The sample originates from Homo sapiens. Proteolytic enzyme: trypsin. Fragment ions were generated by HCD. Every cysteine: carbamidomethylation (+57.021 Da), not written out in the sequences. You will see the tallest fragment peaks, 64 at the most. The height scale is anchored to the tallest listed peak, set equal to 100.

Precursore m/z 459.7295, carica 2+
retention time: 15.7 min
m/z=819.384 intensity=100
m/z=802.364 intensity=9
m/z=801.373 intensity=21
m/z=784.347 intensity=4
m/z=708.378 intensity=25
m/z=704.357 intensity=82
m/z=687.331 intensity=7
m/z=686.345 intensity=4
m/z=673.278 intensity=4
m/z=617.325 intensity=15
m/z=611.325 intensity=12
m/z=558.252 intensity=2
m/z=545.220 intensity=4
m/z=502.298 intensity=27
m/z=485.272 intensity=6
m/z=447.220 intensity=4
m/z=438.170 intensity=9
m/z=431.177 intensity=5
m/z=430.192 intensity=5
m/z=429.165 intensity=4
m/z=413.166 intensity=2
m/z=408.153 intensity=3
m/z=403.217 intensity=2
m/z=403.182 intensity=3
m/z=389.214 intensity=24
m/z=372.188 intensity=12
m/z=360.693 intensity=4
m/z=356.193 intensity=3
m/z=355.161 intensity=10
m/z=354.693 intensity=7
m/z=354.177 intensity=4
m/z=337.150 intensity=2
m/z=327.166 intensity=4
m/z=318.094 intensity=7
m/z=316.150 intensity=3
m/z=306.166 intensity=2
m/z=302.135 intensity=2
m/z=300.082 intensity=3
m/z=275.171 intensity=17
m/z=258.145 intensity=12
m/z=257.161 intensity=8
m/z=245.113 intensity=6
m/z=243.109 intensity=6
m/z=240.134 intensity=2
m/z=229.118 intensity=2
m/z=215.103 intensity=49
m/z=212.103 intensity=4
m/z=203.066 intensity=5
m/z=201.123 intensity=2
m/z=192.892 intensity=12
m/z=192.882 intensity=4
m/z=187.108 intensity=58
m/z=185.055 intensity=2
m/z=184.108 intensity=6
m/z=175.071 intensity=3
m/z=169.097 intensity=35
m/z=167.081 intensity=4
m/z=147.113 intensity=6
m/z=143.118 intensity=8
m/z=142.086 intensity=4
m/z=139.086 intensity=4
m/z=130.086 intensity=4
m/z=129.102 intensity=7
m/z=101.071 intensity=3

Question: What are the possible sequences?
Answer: VDSDLNQK
Conf.: 99%

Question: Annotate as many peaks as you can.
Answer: immonium Q at 101.071 | y1-H2O at 129.102 | y1-NH3 at 130.086 | y1 at 147.113 | internal DS-CO at 175.071 | internal DS-H2O at 185.055 | a2 at 187.108 | internal DL-CO at 201.123 | internal DS at 203.066 | b2 at 215.103 | internal DL at 229.118 | internal NQ at 243.109 | y2-H2O at 257.161 | y2-NH3 at 258.145 | y2 at 275.171 | internal DSD-H2O at 300.082 | b3 at 302.135 | internal SDL at 316.150 | internal DSD at 318.094 | internal LNQ at 356.193 | y3-NH3 at 372.188 | y3 at 389.214 | internal SDLN at 430.192 | internal DSDL at 431.177 | y4-NH3 at 485.272 | y4 at 502.298 | y5 at 617.325 | y6-H2O at 686.345 | y6-NH3 at 687.331 | y6 at 704.357 | y7-H2O at 801.373 | y7-NH3 at 802.364 | y7 at 819.384

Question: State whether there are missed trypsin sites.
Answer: No.

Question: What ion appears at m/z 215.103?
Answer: m/z 215.103 is due to b2, that is, the first 2 residues (VD), charge 1+.